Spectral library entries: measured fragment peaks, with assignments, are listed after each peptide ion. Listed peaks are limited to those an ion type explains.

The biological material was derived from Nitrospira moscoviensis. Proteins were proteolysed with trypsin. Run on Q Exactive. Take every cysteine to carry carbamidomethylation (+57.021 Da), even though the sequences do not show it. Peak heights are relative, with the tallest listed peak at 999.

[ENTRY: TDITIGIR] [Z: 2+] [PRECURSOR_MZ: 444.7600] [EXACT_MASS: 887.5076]
	74.060[260] [a1]
	86.097[999] [imm(L/I)]
	88.039[26] [imm(D)]
	158.092[74] [y1-NH3]
	175.118[260] [y1]
	187.143[87] [IT-CO internal]
	189.086[190] [a2]
	197.127[59] [IT-H2O internal]
	215.138[73] [IT internal]
	217.081[329] [b2]
	271.176[34] [y2-NH3]
	288.201[26] [y2]
	312.155[30] [b3-H2O]
	328.198[60] [y3-NH3]
	330.165[44] [b3]
	345.223[160] [y3]
	413.200[42] [b4-H2O]
	458.306[185] [y4]
	559.354[432] [y5]
	672.438[214] [y6]
	787.458[45] [y7]
$$$$
Est. probability: 0.99